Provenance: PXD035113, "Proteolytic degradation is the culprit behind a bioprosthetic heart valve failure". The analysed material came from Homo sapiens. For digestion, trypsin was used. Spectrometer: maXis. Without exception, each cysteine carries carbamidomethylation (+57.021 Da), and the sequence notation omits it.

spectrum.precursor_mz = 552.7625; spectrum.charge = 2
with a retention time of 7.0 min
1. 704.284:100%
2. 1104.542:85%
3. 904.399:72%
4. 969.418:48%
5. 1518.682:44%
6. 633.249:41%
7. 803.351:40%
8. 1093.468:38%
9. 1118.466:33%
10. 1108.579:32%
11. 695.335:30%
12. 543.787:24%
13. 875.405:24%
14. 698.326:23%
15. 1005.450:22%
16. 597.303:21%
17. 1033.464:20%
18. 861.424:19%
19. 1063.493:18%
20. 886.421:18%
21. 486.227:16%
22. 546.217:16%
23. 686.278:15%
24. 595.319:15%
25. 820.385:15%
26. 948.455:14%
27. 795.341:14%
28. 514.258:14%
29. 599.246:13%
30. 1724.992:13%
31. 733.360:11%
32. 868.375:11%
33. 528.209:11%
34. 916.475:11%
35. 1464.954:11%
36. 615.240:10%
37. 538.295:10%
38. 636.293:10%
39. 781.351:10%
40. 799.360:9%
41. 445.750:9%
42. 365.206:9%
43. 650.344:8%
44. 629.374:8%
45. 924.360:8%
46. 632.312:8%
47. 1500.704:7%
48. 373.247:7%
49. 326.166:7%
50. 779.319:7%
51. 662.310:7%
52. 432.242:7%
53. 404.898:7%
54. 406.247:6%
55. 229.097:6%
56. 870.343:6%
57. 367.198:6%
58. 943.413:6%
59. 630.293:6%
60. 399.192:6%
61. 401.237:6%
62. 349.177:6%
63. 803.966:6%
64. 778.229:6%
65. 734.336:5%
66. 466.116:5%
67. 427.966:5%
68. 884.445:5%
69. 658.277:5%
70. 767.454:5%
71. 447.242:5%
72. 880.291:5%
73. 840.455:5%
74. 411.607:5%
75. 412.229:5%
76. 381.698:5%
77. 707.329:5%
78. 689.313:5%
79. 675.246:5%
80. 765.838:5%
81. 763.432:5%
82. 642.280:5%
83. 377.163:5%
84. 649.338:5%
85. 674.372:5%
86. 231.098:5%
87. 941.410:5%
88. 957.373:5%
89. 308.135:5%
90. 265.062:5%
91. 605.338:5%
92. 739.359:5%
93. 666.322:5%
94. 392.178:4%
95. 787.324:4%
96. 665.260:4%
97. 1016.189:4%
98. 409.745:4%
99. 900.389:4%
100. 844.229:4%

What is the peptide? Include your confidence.
VTTVASHTSDS, 0.99

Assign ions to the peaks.
373.247 [a4], 401.237 [b4], 528.209 [y5-H2O], 546.217 [y5], 615.240 [y6-H2O], 633.249 [y6], 686.278 [y7-H2O], 704.284 [y7], 803.351 [y8], 884.445 [b9], 904.399 [y9], 1005.450 [y10]

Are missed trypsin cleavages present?
Missed sites: 0.

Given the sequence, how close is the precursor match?
From the calculated m/z, 552.7620, an error of +0.9 ppm follows.

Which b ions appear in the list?
b4 and b9.

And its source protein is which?
Clusterin (CLU, P10909), residues 386 to 396.